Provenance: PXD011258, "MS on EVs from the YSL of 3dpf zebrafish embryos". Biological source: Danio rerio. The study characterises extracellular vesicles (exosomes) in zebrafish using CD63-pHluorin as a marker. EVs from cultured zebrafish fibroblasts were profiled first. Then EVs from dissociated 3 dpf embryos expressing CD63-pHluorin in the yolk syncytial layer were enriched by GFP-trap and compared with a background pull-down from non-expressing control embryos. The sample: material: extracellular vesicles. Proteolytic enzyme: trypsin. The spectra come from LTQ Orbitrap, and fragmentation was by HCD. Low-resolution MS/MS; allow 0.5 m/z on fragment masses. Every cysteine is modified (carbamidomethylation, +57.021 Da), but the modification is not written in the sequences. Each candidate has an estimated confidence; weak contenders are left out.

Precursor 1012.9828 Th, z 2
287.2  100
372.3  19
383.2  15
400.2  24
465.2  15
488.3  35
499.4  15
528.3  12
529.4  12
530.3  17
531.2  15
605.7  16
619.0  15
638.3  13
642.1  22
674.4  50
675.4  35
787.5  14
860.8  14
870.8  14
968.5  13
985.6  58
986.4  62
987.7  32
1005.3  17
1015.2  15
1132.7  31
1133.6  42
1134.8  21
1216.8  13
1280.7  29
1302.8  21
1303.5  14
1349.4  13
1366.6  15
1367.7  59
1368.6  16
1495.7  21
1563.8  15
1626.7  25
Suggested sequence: GNDIMQSM(ox)FPTLWNNIK, confident, 98%
PTMs: oxidation on M8; Elemental formula: C89H137N23O27S2; Theoretical neutral mass: 2023.9496 Da; Protein match: Apolipoprotein Bb, tandem duplicate 1 isoform X1 (apobb.1, A0A8M2B7H0); Residues: 696-712; Protein's organism: Danio rerio; Precursor neutral mass: 2023.951 Da
Matched peaks:
b3: 287.2
a4: 372.3
b4-NH3: 383.2
b4: 400.2
y4: 488.3
b5: 531.2
y5: 674.4
y6: 787.5
y8-NH3: 968.5
y8: 985.6
y9: 1132.7
y11: 1366.6